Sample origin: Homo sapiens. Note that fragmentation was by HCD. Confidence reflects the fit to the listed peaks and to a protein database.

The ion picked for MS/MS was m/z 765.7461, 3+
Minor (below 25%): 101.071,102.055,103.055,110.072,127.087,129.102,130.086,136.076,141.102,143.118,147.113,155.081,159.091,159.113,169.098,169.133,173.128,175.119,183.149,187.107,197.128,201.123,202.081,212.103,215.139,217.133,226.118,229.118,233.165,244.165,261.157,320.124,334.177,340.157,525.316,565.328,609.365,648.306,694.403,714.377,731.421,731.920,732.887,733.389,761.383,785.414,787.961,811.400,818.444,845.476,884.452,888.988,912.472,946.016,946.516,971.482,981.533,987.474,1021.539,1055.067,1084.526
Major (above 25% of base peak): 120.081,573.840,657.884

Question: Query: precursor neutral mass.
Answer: 2294.216 Da; that is (m/z − 1.00728) times 3.

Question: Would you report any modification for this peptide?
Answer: No reportable modification.

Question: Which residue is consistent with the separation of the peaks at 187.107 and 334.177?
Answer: Delta = 147.070; match: phenylalanine (F) (residue mass 147.068).

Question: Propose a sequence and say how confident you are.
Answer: SVFANSDLFPAPPQIPSRPVR 99%

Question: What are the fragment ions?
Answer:
* 101.071 = imm. Q
* 120.081 = imm. F
* 159.113 = a2
* 169.098 = b2-H2O
* 169.133 = int. PV-CO
* 175.119 = y1
* 187.107 = b2
* 197.128 = int. PV
* 201.123 = int. DL-CO
* 202.081 = int. NS
* 226.118 = int. PQ
* 229.118 = int. DL
* 334.177 = b3
* 525.316 = y9^2
* 565.328 = y10-NH3^2
* 573.840 = y10^2
* 609.365 = y11^2
* 657.884 = y12^2
* 694.403 = y6-NH3
* 731.421 = y13^2
* 731.920 = y13^2 iso1
* 787.961 = y14^2
* 845.476 = y15^2
* 888.988 = y16^2
* 946.016 = y17^2
* 946.516 = y17^2 iso1
* 981.533 = y18^2
* 1055.067 = y19^2

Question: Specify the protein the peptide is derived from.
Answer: Dynamin-2 (DNM2, P50570), residues 817 to 837.

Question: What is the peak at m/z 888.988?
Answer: The peak at m/z 888.988 comes from y16^2, that is, the last 16 residues (SDLFPAPPQIPSRPVR), charge 2+.

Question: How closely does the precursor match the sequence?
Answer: Error -0.3 ppm vs. calculated m/z 765.7463.

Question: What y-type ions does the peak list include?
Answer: y1, y9, y10, y11, y12, y13, y14, y15, y16, y17, y18 and y19.